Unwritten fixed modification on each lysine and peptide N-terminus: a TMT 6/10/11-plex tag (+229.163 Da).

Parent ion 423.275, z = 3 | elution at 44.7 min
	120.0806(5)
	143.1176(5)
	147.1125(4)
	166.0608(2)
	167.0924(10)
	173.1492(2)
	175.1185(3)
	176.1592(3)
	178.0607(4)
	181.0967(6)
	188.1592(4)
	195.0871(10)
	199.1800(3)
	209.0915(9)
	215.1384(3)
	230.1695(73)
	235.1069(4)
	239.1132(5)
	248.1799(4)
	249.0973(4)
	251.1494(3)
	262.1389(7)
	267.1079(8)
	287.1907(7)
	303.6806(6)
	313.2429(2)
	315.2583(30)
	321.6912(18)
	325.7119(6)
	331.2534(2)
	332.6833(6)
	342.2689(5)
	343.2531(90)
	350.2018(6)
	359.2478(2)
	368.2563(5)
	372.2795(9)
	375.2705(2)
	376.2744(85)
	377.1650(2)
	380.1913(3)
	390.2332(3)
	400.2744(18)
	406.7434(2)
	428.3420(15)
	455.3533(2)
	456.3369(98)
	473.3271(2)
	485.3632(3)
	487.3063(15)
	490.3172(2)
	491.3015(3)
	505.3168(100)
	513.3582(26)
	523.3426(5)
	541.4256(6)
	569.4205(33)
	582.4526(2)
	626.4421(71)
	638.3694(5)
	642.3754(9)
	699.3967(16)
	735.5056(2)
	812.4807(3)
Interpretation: LLLGHEK
ID confidence: 0.80
Alternatives: IIIGHEK (prob. 0.20)
Leucine and isoleucine cannot be told apart here.
Peak assignments for the leading candidate: 505.32 [y2], 456.34 [b2], 343.25 [b1], 376.27 [y1], 230.17 [intact tag], 626.44 [b4], 569.42 [b3], 315.26 [a1], 321.69 [y3 2+], 699.40 [y4], 428.34 [a2], 487.31 [y2-H2O], 195.09 [internal-GH], 167.09 [internal-GH-CO], 642.38 [y3], 267.11 [internal-HE], 541.43 [a3], 350.20 [y4 2+], 239.11 [internal-HE-CO], 249.10 [internal-HE-H2O], 812.48 [y5], 406.74 [y5 2+], 359.25 [y1-NH3]

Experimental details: This sample is of Drosophila melanogaster origin. Recorded for this sample: run type: fraction series; strain: w1118; material: thorax (skeletal muscle), male; mixed conditions: age 1 week and 8 weeks; fraction: 5. Protease for the digest: trypsin. The spectra come from Orbitrap Fusion, and fragmentation was by HCD.